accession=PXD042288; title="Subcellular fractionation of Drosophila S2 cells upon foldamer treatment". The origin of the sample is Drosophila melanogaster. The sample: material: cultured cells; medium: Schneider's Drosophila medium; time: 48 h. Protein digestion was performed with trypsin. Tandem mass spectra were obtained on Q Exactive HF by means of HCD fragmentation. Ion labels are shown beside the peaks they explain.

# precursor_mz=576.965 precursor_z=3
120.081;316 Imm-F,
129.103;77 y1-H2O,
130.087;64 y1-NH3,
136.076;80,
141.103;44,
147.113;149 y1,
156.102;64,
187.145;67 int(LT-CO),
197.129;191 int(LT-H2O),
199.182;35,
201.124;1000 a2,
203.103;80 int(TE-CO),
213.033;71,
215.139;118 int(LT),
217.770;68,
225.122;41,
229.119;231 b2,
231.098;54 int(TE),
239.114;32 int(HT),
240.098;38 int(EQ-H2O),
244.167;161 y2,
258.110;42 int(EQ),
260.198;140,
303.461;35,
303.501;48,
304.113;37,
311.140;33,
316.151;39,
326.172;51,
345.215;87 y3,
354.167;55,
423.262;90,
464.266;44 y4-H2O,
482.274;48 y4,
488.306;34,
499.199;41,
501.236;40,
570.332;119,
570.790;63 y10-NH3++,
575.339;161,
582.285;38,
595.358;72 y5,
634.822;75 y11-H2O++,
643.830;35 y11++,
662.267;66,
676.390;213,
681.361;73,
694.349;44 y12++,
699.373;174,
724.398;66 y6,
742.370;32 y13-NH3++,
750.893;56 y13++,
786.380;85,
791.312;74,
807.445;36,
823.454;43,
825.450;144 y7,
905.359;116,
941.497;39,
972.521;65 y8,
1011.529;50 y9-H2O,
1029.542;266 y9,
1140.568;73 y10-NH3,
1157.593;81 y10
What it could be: {"DILTEQGFTEIHTPK": "99%"}
Modifications: none
Chemical formula: C77H121N19O26
Theoretical neutral mass: 1727.8730 Da
Explained intensity: 63%
Source protein: Aspartate--tRNA ligase, cytoplasmic (AspRS, Q9XYM1)
Precursor neutral mass: 1727.873 Da